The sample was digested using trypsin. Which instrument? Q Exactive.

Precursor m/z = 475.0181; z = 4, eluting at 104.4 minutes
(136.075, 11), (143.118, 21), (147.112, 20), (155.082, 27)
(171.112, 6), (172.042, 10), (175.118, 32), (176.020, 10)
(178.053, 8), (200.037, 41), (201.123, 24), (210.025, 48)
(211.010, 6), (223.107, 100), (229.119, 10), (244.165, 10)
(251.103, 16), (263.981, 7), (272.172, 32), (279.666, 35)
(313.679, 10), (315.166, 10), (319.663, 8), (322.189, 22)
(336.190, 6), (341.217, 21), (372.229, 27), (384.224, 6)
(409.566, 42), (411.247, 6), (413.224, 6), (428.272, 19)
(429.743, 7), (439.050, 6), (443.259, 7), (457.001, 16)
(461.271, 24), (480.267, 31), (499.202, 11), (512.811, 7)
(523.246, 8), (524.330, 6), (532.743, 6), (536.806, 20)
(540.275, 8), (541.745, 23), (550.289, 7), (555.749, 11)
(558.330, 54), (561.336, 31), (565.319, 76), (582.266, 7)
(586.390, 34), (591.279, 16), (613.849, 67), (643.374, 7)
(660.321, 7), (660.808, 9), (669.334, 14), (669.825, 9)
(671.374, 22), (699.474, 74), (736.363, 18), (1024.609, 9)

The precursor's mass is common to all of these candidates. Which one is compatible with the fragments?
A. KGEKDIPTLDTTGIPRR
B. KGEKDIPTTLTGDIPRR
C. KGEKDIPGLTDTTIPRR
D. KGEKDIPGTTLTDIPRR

C, which is KGEKDIPGLTDTTIPRR. The b and y ions that match come to 9 for A, 9 for B, 14 for C and 11 for D.

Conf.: confident, 99%
Explained peaks:
175.12 → y1 +R
428.27 → y3 +PR
372.23 → y6²⁺ +TTI
429.74 → y7²⁺ +D
480.27 → y8²⁺ +T
536.81 → y9²⁺ +L
565.32 → y10²⁺ +G
613.85 → y11²⁺ +P
409.57 → y11³⁺
315.17 → b3 +KGE
443.26 → b4 +K
671.37 → b6 +DI
336.19 → b6²⁺
413.22 → b8²⁺ +PG
411.25 → y3-NH3
524.33 → y4-NH3
540.28 → b5-H2O
643.37 → a6